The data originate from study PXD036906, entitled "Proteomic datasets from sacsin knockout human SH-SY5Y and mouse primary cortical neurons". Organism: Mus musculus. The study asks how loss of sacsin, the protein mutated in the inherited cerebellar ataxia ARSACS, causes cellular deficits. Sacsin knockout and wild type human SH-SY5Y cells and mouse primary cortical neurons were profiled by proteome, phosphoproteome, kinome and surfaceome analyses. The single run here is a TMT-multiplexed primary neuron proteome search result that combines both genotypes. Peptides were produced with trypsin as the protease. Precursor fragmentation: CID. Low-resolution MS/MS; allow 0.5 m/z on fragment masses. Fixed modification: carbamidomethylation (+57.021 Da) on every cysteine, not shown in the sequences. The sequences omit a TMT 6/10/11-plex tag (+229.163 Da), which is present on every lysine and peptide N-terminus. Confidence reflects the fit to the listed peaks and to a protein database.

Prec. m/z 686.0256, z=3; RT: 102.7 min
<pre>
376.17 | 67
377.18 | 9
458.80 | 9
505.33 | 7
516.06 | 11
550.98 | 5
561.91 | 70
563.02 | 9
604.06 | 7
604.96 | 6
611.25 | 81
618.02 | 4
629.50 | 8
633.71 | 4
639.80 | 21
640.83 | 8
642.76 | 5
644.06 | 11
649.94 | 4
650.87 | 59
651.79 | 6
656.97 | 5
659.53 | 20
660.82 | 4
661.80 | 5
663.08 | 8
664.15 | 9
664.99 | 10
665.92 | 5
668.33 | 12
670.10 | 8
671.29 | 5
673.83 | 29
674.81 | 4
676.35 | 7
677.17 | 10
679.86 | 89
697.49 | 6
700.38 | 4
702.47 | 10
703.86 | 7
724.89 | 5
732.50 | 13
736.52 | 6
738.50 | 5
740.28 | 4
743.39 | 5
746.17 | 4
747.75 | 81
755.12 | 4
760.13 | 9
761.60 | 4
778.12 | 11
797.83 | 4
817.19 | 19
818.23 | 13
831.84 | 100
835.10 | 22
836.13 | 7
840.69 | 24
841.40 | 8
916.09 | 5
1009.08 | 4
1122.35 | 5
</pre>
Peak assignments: {"376.17": "y1", "377.18": "y1+i", "561.91": "y2 or b8^2", "611.25": "b9^2", "639.80": "y9^2 or b10^2", "679.86": "precursor-18^3", "747.75": "b12^2", "760.13": "b5-18 or y4-18", "778.12": "y4 or b5", "817.19": "y5-18", "831.84": "b13-18^2", "835.10": "y5", "836.13": "y5+i", "840.69": "b13^2", "1009.08": "b7", "1122.35": "b8"}
Proposed sequence: CTLSSACLVGDTWK, probability 0.99
PTMs: only the fixed ones
Theoretical neutral mass: 2055.0535 Da
Precursor mass error: +0.7 ppm
Matched intensity: 60%
Source protein: tRNA (34-2'-O)-methyltransferase regulator WDR6 (Wdr6, Q99ME2)
Position in protein: 158-171
Protein's organism: Mus musculus
Precursor neutral mass: 2055.055 Da